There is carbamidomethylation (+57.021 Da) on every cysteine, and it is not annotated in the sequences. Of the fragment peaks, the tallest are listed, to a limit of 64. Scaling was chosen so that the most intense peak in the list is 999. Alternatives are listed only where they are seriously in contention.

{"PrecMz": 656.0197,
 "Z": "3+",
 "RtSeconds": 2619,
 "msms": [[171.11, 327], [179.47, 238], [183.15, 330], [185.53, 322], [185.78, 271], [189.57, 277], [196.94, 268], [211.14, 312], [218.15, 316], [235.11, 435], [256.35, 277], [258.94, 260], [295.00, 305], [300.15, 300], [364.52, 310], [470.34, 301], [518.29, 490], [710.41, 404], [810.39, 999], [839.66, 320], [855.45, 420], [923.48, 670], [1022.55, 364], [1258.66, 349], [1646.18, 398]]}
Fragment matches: 218.15 is y2 +AK | 518.29 is y5 +GKD | 810.39 is y7 +YE | 923.48 is y8 +L | 1022.55 is y9 +V | 710.41 is b7 | 855.45 is b8-18 | 171.11 is a2 | 183.15 is int PI-28 | 211.14 is int PI | 235.11 is int YA | 300.15 is int IDA
ID: TPIIDAVYAVLYEGKDAK
Chance of being right: 0.90
Modified residues: none
Monoisotopic mass: 1965.0459 Da
Backbone bonds with an ion: 6 of 17
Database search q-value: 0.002
Precursor neutral mass: 1965.037 Da

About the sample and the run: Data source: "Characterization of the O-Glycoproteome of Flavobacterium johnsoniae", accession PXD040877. Species of origin: Flavobacterium johnsoniae UW101. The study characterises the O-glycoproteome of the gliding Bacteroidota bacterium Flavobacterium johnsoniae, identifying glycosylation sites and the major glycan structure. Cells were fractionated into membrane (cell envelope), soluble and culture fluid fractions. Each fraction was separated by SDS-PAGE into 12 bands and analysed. Sample conditions: strain: UW101; material: soluble fraction; extract: SDS-PAGE gel bands, trypsin digest. The enzyme used for digestion was trypsin. MS instrument: Orbitrap Fusion Lumos.